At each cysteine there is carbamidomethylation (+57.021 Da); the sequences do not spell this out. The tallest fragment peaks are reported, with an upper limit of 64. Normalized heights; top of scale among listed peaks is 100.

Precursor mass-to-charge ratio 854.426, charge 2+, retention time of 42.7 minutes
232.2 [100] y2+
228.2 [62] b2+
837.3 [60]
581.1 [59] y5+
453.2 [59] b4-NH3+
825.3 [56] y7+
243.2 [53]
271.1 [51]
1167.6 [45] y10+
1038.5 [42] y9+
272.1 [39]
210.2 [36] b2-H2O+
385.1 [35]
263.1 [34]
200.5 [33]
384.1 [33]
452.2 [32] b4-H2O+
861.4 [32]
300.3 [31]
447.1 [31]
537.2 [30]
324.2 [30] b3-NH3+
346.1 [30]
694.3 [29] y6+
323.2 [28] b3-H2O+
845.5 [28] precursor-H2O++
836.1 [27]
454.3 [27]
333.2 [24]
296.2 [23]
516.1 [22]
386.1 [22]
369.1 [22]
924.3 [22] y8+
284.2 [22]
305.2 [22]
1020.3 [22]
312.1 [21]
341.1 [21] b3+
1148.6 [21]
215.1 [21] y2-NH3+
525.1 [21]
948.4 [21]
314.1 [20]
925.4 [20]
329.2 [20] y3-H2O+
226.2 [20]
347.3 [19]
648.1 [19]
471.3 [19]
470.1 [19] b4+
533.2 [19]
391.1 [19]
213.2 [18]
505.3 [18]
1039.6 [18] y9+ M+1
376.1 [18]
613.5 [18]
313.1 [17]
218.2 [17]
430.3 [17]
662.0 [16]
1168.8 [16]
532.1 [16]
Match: QVIEAENVMIAYDGR - 99%
Modifications: none
Formula: C73H118N20O25S
Theoretical neutral mass: 1706.8298 Da
From protein: Uncharacterized ABC transporter ATP-binding protein YfmR (yfmR, O06476)
Protein positions: 317-331
Organism: Bacillus subtilis

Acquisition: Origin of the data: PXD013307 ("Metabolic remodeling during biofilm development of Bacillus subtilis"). The biological source of the sample is Bacillus subtilis subsp. subtilis NCIB 3610 = ATCC 6051 = DSM 10. The digestion used trypsin. Spectra were acquired by HCD fragmentation. MS2 resolution: low (0.5 m/z tolerance).